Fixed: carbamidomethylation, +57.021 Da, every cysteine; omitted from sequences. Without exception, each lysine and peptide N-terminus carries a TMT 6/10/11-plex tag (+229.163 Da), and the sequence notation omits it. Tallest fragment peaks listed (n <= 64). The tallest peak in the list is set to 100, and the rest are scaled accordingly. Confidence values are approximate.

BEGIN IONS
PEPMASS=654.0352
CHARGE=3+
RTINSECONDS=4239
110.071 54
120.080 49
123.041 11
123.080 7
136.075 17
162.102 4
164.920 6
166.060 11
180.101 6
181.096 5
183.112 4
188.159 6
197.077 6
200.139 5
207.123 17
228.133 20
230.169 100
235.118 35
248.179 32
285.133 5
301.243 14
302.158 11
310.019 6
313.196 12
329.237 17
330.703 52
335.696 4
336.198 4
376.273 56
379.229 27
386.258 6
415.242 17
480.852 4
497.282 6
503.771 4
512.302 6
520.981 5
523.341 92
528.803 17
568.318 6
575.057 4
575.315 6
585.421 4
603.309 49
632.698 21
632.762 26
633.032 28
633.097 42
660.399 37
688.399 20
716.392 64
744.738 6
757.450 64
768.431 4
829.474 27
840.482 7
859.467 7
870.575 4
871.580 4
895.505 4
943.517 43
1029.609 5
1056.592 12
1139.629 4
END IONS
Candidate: VGGCLLNLM[Oxidation]PHFK
How sure: 0.99
PTMs: oxidation on M9
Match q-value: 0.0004
Source protein: Rho guanine nucleotide exchange factor 6 (Arhgef6, Q8K4I3)
Neutral mass: 1959.084 Da
Peak assignments:
110.071	immonium H
120.080	immonium F
200.139	int. LN-28
207.123	int. PH-28
228.133	int. LN
230.169	cleaved tag
235.118	int. PH
285.133	int. HF
301.243	a1
329.237	b1
330.703	y3^2
376.273	y1
379.229	y4^2
386.258	b2
523.341	y2
575.315	a4
603.309	b4
632.698	precursor-64^3
633.032	precursor-64^3 M+1
660.399	y3
688.399	a5
716.392	b5
757.450	y4
829.474	b6
840.482	y5-64
943.517	b7
1056.592	b8

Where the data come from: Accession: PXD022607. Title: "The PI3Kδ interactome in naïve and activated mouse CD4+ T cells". Biological source: Mus musculus. Sample details: material: CD4+ T cell blasts; extract: streptavidin affinity purification; mixed: p110δ-AviTag vs control pull-down, unstimulated vs TCR-stimulated. The proteins had been digested by trypsin. Which instrument and fragmentation? Q Exactive Plus and HCD.